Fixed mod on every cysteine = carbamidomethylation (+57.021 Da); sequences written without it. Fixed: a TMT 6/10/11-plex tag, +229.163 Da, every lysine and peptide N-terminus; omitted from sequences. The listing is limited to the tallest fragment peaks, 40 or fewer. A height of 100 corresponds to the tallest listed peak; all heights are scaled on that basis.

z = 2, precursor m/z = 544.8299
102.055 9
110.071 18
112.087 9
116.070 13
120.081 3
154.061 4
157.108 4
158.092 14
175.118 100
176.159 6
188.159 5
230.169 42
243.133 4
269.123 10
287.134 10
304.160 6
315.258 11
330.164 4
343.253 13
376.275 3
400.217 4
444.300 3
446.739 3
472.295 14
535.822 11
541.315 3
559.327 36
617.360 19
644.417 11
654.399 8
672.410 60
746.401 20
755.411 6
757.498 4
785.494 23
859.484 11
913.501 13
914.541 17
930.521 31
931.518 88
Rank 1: IESLIER
Posterior probability: 0.80
Alternatives: IESLLER (confidence 0.10); LESILER (confidence 0.10)
The I/L forms fit the peaks equally well.
Neutral mass: 1087.645 Da
What each peak is under the best match: 102.055 is imm. E; 112.087 is imm. R-NH3; 157.108 is y(1)-H2O; 158.092 is y(1)-NH3; 175.118 is y(1); 230.169 is cleaved tag; 243.133 is int. IE; 287.134 is y(2)-NH3; 304.160 is y(2); 315.258 is a(1); 330.164 is int. ESL; 343.253 is b(1); 400.217 is y(3)-NH3; 444.300 is a(2); 472.295 is b(2); 535.822 is p-H2O++; 541.315 is b(3)-H2O; 559.327 is b(3); 617.360 is y(5); 644.417 is a(4); 654.399 is b(4)-H2O; 672.410 is b(4); 746.401 is y(6); 757.498 is a(5); 785.494 is b(5); 914.541 is b(6)

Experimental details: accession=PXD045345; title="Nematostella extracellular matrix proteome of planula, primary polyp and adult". The sample was taken from Nematostella vectensis. Recorded for this sample: material: decellularized mesoglea (extracellular matrix). The protease used was trypsin. Tandem mass spectra were obtained on Q Exactive.